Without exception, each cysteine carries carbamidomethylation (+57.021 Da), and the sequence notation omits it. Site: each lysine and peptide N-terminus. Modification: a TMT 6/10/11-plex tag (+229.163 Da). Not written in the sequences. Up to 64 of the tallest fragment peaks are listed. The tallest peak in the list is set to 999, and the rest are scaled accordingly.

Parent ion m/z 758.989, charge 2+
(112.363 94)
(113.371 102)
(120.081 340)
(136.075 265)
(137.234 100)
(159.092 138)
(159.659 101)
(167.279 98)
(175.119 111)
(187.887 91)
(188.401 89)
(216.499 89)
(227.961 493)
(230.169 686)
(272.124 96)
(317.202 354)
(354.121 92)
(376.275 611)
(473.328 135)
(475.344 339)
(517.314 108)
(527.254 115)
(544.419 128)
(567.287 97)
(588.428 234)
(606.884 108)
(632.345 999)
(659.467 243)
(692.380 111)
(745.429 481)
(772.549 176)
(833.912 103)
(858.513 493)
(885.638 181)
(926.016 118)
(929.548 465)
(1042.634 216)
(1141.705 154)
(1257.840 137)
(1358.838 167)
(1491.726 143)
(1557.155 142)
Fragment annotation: 230.169 -> cleaved tag, 317.202 -> b(1), 376.275 -> y(1), 475.344 -> y(2), 517.314 -> b(3), 588.428 -> y(3), 632.345 -> b(4), 659.467 -> y(4), 745.429 -> b(5), 772.549 -> y(5), 858.513 -> b(6), 885.638 -> y(6), 929.548 -> b(7), 1042.634 -> b(8), 1141.705 -> b(9)
Sequence: SLSDLLALVK (prob. 99%)
Molecular formula: C64[13C]8H127N13[15N]2O19 | Calculated monoisotopic mass: 1515.9642 Da | Protein's organism: Drosophila melanogaster | Order not shown by the fragments: L2-S3

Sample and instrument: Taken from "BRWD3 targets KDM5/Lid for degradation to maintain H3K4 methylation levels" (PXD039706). The sample is from Drosophila melanogaster. Conditions of this sample: material: embryos; time: 18-24 h after egg laying; extract: anti-HA immunoprecipitation; mixed conditions: BRWD3-HA IP and Oregon-R control IP, 3 replicates each. Protease for the digest: trypsin. Spectra from Orbitrap Fusion, fragmentation method HCD.